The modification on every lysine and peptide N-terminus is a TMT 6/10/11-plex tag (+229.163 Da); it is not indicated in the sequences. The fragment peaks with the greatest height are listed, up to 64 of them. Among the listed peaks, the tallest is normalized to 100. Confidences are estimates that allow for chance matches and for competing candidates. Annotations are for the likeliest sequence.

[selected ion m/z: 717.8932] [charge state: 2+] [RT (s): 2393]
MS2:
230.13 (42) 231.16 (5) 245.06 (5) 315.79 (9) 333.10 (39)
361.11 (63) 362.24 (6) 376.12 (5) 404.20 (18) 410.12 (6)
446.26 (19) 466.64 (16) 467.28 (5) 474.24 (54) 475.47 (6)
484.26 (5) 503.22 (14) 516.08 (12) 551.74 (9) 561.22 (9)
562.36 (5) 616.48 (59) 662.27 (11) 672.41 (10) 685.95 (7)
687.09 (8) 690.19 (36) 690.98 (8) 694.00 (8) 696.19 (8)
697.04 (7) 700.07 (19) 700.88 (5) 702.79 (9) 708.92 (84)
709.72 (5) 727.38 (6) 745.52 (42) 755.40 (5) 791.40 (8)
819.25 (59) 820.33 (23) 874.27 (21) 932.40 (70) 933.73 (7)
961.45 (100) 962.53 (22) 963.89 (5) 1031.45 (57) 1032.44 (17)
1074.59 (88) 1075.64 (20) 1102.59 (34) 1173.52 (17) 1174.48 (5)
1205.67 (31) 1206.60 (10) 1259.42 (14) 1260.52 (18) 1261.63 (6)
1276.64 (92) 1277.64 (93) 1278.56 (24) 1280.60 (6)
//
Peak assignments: 404.20 [y(4)], 503.22 [y(5) +V], 616.48 [y(6) +L], 745.52 [y(7) +E], 874.27 [y(8) +E], 961.45 [y(9) +S], 1074.59 [y(10) +I], 361.11 [b(1) +M], 474.24 [b(2) +I], 561.22 [b(3) +S], 690.19 [b(4) +E], 819.25 [b(5) +E], 932.40 [b(6) +L], 1031.45 [b(7) +V], 1102.59 [b(8) +A], 1173.52 [b(9) +A], 1260.52 [b(10) +S], 245.06 [y(2)-17], 727.38 [y(7)-18], 672.41 [b(4)-18], 446.26 [a(2)], 662.27 [a(4)], 791.40 [a(5)], 333.10 [y(3) or a(1)], 708.92 [precursor-18(2+)], 362.24 [b(1) isotope], 820.33 [b(5) isotope], 962.53 [y(9) isotope], 1032.44 [b(7) isotope], 1075.64 [y(10) isotope], 1174.48 [b(9) isotope], 1261.63 [b(10) isotope]
Hits: {"MISEELVAASR": "secure, 99%"}
Modifications: only the fixed ones; Monoisotopic mass: 1433.7751 Da; Error: -2.3 ppm; Explained intensity: 68%; Cleavages seen: 10 of 10; Protein: Leucine-rich repeat and WD repeat-containing protein 1 (LRWD1, Q9UFC0); Measured neutral mass: 1433.772 Da; Order taken from the database: none

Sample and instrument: The sample is from Homo sapiens. Conditions of this sample: material: nuclear lysate; extract: streptavidin enrichment of biotin-tagged chromatin proteins. Digestion: trypsin. Acquired on LTQ Orbitrap with CID. Fragment masses are of low resolution, good to about 0.5 m/z.